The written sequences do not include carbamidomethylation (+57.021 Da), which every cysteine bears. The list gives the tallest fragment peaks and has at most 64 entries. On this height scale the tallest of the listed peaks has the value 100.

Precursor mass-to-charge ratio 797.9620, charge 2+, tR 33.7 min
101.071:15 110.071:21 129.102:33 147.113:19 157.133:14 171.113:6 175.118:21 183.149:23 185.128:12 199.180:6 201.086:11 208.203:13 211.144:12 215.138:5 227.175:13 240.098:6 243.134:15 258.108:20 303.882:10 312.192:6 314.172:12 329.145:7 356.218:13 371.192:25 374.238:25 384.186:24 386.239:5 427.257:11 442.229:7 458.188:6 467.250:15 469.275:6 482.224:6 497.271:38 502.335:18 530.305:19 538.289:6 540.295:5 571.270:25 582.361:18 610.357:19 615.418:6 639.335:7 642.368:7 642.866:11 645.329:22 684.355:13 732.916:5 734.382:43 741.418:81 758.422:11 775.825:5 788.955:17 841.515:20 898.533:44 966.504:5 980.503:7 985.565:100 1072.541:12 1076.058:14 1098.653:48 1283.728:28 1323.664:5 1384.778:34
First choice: LPTGQISGPEIKGGLK
Posterior probability: 99%
Alternative assignments: -
PTMs: none
Chemical formula: C71H123N19O22
Error: +0.3 ppm
Backbone bonds with an ion: 11 of 15
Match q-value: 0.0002
Organism: Homo sapiens
Precursor neutral mass: 1593.909 Da
Peak labels: 147.113 y1 +K; 374.238 y4 +GGL; 502.335 y5 +K; 615.418 y6 +I; 841.515 y8 +PE; 898.533 y9 +G; 985.565 y10 +S; 1098.653 y11 +I; 1283.728 y13 +GQ; 642.368 y13^2+; 1384.778 y14 +T; 741.418 y15^2+ +P; 211.144 b2 +LP; 312.192 b3 +T; 497.271 b5 +GQ; 610.357 b6 +I; 980.503 b10; 129.102 y1-H2O; 183.149 a2; 469.275 a5; 582.361 a6; 788.955 precursor-H2O^2+; 171.113 int(GL); 215.138 int(EI-CO); 243.134 int(EI); 384.186 int(PTGQ); 101.071 immonium Q

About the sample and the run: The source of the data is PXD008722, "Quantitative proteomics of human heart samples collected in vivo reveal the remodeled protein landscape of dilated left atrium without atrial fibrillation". Biological source: Homo sapiens. Sample conditions: material: right atrium biopsy; clinical group: mitral valve regurgitation; fraction: 9. Enzyme: trypsin. MS instrument: Q Exactive | fragmentation: HCD.